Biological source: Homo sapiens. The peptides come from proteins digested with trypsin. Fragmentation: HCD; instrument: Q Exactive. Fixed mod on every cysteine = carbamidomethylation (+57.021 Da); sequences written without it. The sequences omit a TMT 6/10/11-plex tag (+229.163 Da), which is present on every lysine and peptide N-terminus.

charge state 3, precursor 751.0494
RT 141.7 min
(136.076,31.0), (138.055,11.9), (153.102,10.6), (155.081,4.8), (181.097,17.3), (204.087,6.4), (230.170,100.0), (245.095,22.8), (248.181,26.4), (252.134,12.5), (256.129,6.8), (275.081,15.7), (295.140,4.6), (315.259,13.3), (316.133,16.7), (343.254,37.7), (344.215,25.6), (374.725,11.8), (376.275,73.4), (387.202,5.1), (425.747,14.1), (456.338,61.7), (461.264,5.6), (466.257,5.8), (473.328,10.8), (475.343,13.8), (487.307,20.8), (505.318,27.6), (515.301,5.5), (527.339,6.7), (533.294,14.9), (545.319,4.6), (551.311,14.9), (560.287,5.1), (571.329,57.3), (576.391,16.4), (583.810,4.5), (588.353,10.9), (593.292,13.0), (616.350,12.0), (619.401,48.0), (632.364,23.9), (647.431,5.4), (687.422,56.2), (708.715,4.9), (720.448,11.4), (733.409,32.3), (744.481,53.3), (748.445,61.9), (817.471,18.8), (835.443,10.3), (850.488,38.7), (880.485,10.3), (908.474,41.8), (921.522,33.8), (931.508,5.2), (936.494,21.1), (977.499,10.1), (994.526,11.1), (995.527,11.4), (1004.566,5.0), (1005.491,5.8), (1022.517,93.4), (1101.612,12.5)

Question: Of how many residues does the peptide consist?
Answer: 14 amino acid residues.

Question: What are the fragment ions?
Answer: 376.275: y1 | 505.318: y2 | 343.254: b1 | 456.338: b2 | 619.401: b3 | 748.445: b4 | 908.474: b5 | 1022.517: b6 | 487.307: y2-H2O | 588.353: y3-CH4SO | 687.422: y4-CH4SO | 733.409: y4-H2O | 850.488: y5-CH4SO | 921.522: y6-CH4SO | 1005.491: b6-NH3 | 315.259: a1 | 720.448: a4 | 880.485: a5 | 994.526: a6 | 316.133: internal PM(+15.99)A | 136.076: Y immonium | 230.170: whole tag | 995.527: a6+i

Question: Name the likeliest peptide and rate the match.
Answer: LLYECNPM(+15.99)AYVM(+15.99)EK, 90%

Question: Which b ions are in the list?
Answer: b1, b2, b3, b4, b5 and b6.

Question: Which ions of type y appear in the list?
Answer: y1 and y2.

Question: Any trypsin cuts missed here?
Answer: There are none.

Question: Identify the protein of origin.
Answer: Fructose-1,6-bisphosphatase 1 (FBP1, P09467), residues 278 to 291.